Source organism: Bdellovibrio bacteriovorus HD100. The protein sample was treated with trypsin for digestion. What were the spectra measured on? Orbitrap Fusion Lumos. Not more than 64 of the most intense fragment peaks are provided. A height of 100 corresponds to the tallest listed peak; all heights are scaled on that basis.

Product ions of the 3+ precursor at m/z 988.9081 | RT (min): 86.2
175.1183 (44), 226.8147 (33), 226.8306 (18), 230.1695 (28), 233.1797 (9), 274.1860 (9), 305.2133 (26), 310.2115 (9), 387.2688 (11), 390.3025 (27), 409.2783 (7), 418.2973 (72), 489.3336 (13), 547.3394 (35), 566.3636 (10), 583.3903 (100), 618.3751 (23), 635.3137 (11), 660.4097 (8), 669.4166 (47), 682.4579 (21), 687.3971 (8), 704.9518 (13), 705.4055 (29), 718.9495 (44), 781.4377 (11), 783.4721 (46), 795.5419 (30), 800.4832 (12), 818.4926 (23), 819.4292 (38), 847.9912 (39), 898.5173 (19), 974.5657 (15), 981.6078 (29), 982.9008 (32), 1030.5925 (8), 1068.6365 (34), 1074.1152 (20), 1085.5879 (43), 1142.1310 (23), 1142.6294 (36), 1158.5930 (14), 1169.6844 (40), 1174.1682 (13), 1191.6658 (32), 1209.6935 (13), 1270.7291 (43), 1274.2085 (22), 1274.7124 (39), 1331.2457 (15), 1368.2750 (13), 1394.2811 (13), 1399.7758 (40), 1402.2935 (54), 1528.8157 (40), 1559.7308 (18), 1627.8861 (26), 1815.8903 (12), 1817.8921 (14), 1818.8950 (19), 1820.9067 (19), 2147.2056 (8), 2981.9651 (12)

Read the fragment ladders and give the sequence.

The precursor m/z of 988.9081 at charge 3+ translates to a neutral mass of 2963.702 Da.

y ladder (C-terminus first), start = water + proton (19.018):
y1 175.1183: +156.1005 = R
y2 274.1860: +99.0677 = V
y3 387.2688: +113.0828 = L/I
y5 583.3903: +196.1215 = a gap consistent with P + V
y6 682.4579: +99.0676 = V
y7 795.5419: +113.0840 = L/I
y? 981.6078: +186.0659 = a gap consistent with W, or A + D, or E + G
y? 1068.6365: +87.0287 = S
y? 1169.6844: +101.0479 = T
y? 1270.7291: +101.0447 = T
y? 1399.7758: +129.0467 = E
y? 1528.8157: +129.0399 = E
y? 1627.8861: +99.0704 = V
y? 2147.2056: +519.3195 = a gap consistent with K(+304.21) + S
Spacing between the final y ion and MH+: 817.50 = a stretch of undetermined residues

The b ions, taken from the N-terminus, build up from a proton (1.007):
b1 418.2973: +417.2900 = L/I with the terminal +304.21
b2 547.3394: +129.0421 = E
b3 618.3751: +71.0357 = A
b4 705.4055: +87.0304 = S
b5 818.4926: +113.0871 = L/I

Putting the steps together: (+304.21)-LEASL[519.3195]VEETTS[186.0659]LV[196.1215]LVR. This is not a full sequence. L stands for leucine or isoleucine, which have the same mass.

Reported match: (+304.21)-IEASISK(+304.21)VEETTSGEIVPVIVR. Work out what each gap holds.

SK(+304.21) weighs 519.334, for the gap of 519.3195.
GE weighs 186.064, for the gap of 186.0659.
PV weighs 196.121, for the gap of 196.1215.
Its calculated mass is 2963.704 Da, and the precursor gives 2963.702.

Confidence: 99%
Peak annotations: y5 583.3903, b1 418.2973, b7 2+ 669.4166, b9 2+ 783.4721, y1 175.1183, b8 2+ 718.9495, b15 2+ 1085.5879, y12 1270.7291, y14 1528.8157, y11 1169.6844, y13 1399.7758, b10 2+ 847.9912, y21 2+ iso1 1274.7124, b16 2+ iso1 1142.6294, b2 547.3394, y10 1068.6365, precursor-H2O 3+ 982.9008, b17 2+ 1191.6658, y7 795.5419, y9 981.6078, b4 705.4055, a1 390.3025, y15 1627.8861, tag ion 305.2133, b16 2+ 1142.1310, b5 818.4926, b3 618.3751, y21 2+ 1274.2085, y6 682.4579, y17 2+ 1074.1152, b11 2+ 898.5173, y20 2+ 1209.6935, y19 2+ 1174.1682, b5-H2O 800.4832, y3 387.2688, y5-NH3 566.3636, internal-IVP 310.2115, y2 274.1860, y16 2+ 1030.5925, b7-H2O 2+ 660.4097, b4-H2O 687.3971, y17 2147.2056, internal-IVPV 409.2783
Likely also present: (+304.21)-LAYEYVDLAPFTDR [z=2] - b2 489.3336, y5 635.3137, b4 781.4377, y7 819.4292, b7 1158.5930, y13 1559.7308